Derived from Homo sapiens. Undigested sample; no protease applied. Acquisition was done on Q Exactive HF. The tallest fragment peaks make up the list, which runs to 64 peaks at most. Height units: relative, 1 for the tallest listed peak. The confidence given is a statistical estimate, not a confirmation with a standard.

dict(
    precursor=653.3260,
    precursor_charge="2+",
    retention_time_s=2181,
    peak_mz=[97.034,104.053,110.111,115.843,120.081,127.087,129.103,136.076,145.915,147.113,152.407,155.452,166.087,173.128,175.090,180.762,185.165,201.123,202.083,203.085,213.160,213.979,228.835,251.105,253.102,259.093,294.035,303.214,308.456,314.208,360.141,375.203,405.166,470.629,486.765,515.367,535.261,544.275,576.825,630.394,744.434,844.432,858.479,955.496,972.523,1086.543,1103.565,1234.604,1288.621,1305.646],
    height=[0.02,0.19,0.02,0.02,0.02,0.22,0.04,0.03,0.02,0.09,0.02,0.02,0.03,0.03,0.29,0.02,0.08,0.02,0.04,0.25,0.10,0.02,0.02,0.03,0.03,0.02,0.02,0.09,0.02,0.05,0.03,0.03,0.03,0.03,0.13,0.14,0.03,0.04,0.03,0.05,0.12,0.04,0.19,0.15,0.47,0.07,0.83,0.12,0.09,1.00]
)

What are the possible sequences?
AMMNNNDLVRK
Reliability: 0.99

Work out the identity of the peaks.
immonium M = 104.053 | y1-H2O = 129.103 | y1 = 147.113 | a2 = 175.090 | int. LV-CO = 185.165 | b2 = 203.085 | int. LV = 213.160 | y2 = 303.214 | y8++ = 486.765 | y4 = 515.367 | y5 = 630.394 | y6 = 744.434 | y7 = 858.479 | y8-NH3 = 955.496 | y8 = 972.523 | y9-NH3 = 1086.543 | y9 = 1103.565 | y10 = 1234.604 | prec = 1305.646